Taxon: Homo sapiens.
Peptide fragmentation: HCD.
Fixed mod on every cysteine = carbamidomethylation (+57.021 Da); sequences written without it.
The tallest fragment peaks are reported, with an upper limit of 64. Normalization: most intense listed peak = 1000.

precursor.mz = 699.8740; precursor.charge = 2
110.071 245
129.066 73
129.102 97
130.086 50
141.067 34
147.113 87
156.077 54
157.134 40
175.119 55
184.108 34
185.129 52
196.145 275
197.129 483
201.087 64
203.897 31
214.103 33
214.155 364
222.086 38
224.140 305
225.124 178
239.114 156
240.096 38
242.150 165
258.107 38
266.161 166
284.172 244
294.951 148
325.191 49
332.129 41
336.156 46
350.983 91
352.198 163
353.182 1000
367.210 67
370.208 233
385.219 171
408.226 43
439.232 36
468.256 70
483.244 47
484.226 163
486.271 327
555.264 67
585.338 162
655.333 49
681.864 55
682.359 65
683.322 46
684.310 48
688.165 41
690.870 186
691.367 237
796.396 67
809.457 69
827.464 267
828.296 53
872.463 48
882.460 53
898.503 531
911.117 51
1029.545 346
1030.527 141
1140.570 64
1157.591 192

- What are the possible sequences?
  QLQMAELVTTHK (very strong)

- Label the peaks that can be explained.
  353.18 b3-NH3
898.50 y8
214.16 a2
1029.55 y9
486.27 y4
224.14 b2-H2O
827.46 y7
110.07 imm(H)
284.17 y2
691.37 precursor-NH3++
370.21 b3
1157.59 y10
690.87 precursor-H2O++
225.12 b2-NH3
385.22 y3
266.16 y2-H2O
242.15 b2
352.20 b3-H2O
484.23 b4-NH3
585.34 y5
239.11 int TH
129.10 y1-H2O
147.11 y1
468.26 y4-H2O
809.46 y7-H2O
367.21 y3-H2O
555.26 b5-NH3
796.40 b7-H2O
201.09 int AE
1140.57 y10-NH3
130.09 y1-NH3
684.31 b6-NH3
483.24 b4-H2O
683.32 b6-H2O
332.13 int MAE
439.23 int VTTH

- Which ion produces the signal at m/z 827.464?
  m/z 827.464 is assigned as y7, that is, the last 7 residues (ELVTTHK), charge 1+.

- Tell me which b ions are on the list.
  b2 and b3.

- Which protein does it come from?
  Rab GTPase-binding effector protein 2 (RABEP2, Q9H5N1), residues 360 to 371.

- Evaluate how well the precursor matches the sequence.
  The calculated value is m/z 699.8741, and the resulting error is -0.2 ppm.